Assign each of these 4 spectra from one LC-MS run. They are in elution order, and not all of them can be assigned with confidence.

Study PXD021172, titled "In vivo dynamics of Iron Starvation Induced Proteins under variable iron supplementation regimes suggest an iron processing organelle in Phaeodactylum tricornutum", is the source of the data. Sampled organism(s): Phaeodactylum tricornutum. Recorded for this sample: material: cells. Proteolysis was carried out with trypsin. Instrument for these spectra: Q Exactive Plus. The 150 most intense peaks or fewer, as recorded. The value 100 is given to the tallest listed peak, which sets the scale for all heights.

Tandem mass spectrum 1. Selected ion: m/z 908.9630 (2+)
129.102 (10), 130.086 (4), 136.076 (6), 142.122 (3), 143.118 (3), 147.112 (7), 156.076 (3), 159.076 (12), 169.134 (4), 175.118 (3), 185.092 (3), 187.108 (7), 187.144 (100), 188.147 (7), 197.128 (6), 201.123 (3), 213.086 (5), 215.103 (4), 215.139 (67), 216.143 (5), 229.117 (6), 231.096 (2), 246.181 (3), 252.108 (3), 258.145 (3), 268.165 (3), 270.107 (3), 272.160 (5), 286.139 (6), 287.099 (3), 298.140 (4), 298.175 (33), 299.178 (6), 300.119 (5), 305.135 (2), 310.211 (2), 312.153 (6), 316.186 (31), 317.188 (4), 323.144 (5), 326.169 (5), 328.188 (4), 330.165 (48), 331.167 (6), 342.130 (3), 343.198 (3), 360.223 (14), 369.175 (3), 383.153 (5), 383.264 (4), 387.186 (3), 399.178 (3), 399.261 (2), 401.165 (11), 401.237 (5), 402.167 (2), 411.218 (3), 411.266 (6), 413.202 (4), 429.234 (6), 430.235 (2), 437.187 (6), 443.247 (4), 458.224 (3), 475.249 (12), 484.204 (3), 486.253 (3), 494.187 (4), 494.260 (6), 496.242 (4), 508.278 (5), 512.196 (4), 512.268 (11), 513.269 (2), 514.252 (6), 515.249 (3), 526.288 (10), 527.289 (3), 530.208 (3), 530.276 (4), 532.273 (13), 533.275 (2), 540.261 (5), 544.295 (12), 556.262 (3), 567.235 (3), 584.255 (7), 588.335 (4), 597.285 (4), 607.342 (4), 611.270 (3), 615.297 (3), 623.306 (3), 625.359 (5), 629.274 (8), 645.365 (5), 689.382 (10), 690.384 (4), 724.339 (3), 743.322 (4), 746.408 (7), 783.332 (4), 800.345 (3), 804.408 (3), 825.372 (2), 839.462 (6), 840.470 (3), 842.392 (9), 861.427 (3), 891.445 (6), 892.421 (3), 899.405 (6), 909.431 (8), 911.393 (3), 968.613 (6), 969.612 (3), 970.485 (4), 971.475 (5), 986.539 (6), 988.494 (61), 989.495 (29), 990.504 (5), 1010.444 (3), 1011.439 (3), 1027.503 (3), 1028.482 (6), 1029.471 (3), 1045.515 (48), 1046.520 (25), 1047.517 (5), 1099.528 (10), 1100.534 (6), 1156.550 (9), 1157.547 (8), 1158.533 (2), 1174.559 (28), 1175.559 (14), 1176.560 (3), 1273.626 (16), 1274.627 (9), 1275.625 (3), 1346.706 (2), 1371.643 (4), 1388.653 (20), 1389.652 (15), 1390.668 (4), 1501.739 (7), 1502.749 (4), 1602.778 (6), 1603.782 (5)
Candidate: TITLDVE(+57.02)PSDTIDNVK
Certainty: favoured
Competing matches: -
Marked peaks:
187.144 a2
215.139 b2
988.494 y9
330.165 int(TLD)
298.175 b3-H2O
316.186 b3
989.495 y9+i
1174.559 y10
1388.653 y12
1273.626 y11
1389.652 y12+i
1175.559 y10+i
360.223 y3
475.249 y4
544.295 b5
401.165 int(DVE(+57.02))
689.382 y6
526.288 b5-H2O
129.102 y1-H2O
1156.550 y10-H2O
1274.627 y11+i
629.274 int(PSDTID)
1157.547 y10-H2O+i
187.108 int(DV-CO)
1501.739 y13
188.147 a2+i
147.112 y1
514.252 int(LDVE(+57.02))
429.234 int(TLDV)
229.117 int(LD)
197.128 b2-H2O
312.153 int(TLD-H2O)
1602.778 y14
286.139 int(VE(+57.02))
299.178 b3-H2O+i
331.167 int(TLD)+i
891.445 y8
625.359 b6-H2O
1603.782 y14+i
383.153 int(DVE(+57.02)-H2O)
971.475 y9-NH3
216.143 b2+i
990.504 y9+2i
300.119 int(PSD)
317.188 b3+i
215.103 int(DV)
588.335 y5
328.188 int(LDV)
1502.749 y13+i
443.247 int(ITLD)
690.384 y6+i
130.086 y1-NH3
970.485 y9-H2O
201.123 int(LD-CO)
1275.625 y11+2i
804.408 y7
343.198 y3-NH3
527.289 b5-H2O+i
185.092 int(PS)
258.145 int(VE(+57.02)-CO)
246.181 y2
1176.560 y10+2i
458.224 y4-NH3
430.235 int(TLDV)+i
402.167 int(DVE(+57.02))+i

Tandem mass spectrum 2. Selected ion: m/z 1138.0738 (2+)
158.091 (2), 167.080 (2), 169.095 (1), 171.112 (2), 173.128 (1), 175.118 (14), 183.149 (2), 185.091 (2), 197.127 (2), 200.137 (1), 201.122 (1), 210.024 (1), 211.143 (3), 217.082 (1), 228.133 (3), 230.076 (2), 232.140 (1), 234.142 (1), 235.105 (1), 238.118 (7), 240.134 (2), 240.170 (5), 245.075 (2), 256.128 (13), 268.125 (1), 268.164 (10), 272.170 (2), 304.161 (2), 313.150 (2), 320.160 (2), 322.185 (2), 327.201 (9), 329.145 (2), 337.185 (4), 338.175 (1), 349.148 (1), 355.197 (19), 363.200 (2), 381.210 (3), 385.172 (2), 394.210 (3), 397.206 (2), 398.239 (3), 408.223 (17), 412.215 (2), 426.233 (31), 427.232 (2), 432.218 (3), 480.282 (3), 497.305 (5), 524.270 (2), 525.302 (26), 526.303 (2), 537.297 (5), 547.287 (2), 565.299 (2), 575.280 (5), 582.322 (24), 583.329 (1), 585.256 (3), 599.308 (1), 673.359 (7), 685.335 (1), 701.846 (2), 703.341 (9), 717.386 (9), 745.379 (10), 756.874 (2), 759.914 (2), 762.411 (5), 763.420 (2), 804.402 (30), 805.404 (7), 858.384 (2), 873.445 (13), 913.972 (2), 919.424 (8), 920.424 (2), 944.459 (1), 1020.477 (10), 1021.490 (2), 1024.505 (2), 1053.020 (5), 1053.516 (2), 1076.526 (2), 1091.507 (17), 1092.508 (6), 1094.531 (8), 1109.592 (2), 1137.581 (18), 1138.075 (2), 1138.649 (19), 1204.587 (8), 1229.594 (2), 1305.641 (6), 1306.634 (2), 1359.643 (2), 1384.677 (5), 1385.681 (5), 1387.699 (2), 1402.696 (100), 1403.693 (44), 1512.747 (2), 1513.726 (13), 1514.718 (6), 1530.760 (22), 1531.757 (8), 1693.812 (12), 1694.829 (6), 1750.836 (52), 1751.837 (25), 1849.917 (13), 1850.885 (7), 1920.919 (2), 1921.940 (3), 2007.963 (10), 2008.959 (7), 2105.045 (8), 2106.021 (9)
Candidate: (+57.02)-IPSAVGYQPTLATDMGALQER
Certainty: probable
Competing matches: -
PTMs: carbamidomethylation on the N-terminus
Monoisotopic mass: 2274.1314 Da
Marked peaks:
1402.696 y13
1750.836 y16
1403.693 y13+i
426.233 b4
804.402 y7
525.302 b5
1751.837 y16+i
582.322 b6
1530.760 y14
355.197 b3
1091.507 y10
408.223 b4-H2O
175.118 y1
1513.726 y14-NH3
256.128 int(PSA)
1849.917 y17
873.445 b8
1693.812 y15
745.379 b7
2007.963 y19
268.164 b2
1020.477 y9
717.386 a7
327.201 a3
1531.757 y14+i
1204.587 y11
2105.045 y20
919.424 y8
238.118 int(PSA-H2O)
2008.959 y19+i
673.359 y6
805.404 y7+i
1514.718 y14-NH3+i
1694.829 y15+i
1305.641 y12
1092.508 y10+i
497.305 a5
1385.681 y13-NH3
1384.677 y13-H2O
575.280 int(PSAVGY)
240.170 a2
1053.020 y20(2+)
337.185 b3-H2O
228.133 int(AVG)
432.218 y3
398.239 a4
412.215 int(PSAVG)
1306.634 y12+i
756.874 y14-H2O(2+)
1920.919 y18
1512.747 y14-H2O
1138.075 prec(2+)
526.303 b5+i
167.080 int(PS-H2O)
1053.516 y20(2+)+i
701.846 y13(2+)
304.161 y2
158.091 y1-NH3
920.424 y8+i
320.160 int(VGY)
171.112 b1
185.091 int(PS)
349.148 int(GYQ)
599.308 y5-NH3
217.082 int(TD)
583.329 b6+i

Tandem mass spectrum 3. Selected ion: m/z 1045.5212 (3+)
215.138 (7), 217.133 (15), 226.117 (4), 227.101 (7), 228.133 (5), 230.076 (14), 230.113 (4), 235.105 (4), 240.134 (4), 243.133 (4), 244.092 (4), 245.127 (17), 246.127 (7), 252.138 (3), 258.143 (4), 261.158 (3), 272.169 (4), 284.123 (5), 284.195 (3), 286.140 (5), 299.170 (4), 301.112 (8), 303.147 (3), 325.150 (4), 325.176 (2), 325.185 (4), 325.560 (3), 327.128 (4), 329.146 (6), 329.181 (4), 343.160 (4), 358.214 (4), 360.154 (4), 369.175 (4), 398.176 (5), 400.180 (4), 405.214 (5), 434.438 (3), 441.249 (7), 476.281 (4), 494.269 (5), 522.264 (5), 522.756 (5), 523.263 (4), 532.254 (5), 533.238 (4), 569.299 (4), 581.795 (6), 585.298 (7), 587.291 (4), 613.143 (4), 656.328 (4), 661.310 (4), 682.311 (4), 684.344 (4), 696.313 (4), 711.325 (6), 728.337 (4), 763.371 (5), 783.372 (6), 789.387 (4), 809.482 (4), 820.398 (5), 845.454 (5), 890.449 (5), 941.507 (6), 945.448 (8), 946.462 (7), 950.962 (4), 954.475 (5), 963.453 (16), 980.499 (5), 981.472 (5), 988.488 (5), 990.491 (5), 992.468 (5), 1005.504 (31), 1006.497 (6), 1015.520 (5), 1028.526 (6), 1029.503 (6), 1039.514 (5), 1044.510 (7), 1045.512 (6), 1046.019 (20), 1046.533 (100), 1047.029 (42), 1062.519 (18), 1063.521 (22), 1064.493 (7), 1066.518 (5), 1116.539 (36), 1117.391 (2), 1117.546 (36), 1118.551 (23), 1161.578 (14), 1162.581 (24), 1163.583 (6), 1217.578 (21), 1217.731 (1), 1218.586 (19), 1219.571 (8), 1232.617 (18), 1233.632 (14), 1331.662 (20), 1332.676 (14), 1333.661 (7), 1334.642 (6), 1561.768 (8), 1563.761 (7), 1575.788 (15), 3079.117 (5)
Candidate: AALEHPD(+57.02)ATVVAVNDPFLTPEYAAYQFK
Certainty: outside chance
Competing matches: -
Marked peaks:
1116.539 y9
1117.546 y9+i
1118.551 y9+2i
1063.521 b10+i
1217.578 y10
1331.662 b13
1218.586 y10+i
1062.519 b10
1232.617 b12
963.453 b9
1161.578 b11
1332.676 b13+i
945.448 b9-H2O
585.298 y4
1045.512 prec(3+)
329.146 int(VND)
1028.526 y18-NH3(2+)
522.264 b5
820.398 b16-H2O(2+)
890.449 y7
405.214 y3-NH3
522.756 b10-H2O(2+)
494.269 a5
1039.514 prec-H2O(3+)
360.154 int(DPF)
656.328 y5
327.128 int(NDP)
950.962 b18-NH3(2+)
400.180 int(AVND)
523.263 b10-H2O(2+)+i

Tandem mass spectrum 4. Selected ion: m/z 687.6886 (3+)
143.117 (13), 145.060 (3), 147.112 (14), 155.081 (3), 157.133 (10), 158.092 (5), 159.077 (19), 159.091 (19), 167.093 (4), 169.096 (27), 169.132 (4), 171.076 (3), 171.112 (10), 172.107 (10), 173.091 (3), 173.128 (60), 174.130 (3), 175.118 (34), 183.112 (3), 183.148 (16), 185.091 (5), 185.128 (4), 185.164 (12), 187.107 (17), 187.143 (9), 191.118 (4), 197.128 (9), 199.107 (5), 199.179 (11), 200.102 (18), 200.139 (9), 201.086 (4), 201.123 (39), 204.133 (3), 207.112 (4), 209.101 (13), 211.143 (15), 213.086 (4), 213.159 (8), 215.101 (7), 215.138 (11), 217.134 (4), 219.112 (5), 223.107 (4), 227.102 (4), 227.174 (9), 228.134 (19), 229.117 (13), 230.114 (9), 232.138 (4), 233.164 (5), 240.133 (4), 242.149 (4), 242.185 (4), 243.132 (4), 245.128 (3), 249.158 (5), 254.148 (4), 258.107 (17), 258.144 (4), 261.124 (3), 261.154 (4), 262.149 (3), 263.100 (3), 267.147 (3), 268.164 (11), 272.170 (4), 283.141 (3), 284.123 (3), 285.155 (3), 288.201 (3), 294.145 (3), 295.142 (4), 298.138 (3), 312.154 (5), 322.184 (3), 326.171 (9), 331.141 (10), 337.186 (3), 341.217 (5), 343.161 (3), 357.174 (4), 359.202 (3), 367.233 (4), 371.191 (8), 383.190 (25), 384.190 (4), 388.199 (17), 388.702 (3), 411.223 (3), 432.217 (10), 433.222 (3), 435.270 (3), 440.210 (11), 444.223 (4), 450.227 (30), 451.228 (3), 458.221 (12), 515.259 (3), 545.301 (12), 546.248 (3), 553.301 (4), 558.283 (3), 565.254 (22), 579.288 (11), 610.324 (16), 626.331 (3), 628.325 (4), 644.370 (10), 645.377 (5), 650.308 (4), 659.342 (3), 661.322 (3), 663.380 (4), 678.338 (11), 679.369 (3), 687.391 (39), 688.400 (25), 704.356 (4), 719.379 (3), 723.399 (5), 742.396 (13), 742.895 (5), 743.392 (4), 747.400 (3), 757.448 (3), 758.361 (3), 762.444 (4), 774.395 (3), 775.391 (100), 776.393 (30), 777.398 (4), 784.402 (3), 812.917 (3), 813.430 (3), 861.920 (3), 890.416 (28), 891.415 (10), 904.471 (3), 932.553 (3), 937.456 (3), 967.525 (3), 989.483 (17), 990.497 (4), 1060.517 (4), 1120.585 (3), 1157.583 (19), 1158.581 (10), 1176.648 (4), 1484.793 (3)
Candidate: (+57.02)-SIAELGIYPAVDPLDSTSR
Certainty: uncertain
Competing matches: SIAE(+57.02)LGIYPAVDPLDSTSR (outside chance)
Positional isomers that this scan does not fully resolve.
Marked peaks (top candidate):
775.391 y7
175.118 y1
776.393 y7+i
450.227 y4
890.416 y8
383.190 int(PAVD)
565.254 y5
1157.583 y11
388.199 y7(2+)
989.483 y9
458.221 b4
678.338 y6
268.164 int(PAV)
579.288 y11(2+)
440.210 b4-H2O
1158.581 y11+i
891.415 y8+i
432.217 y4-H2O
326.171 int(DPL)
371.191 int(AELG)
312.154 int(VDP)
723.399 b7-H2O
158.092 y1-NH3
240.133 b2-H2O
258.144 b2
384.190 int(PAVD)+i
777.398 y7+2i
628.325 b6
1060.517 y10
553.301 b5-H2O
388.702 y7(2+)+i
451.228 y4+i
758.361 y7-NH3
145.060 b1
262.149 y2
904.471 b8
433.222 y4-H2O+i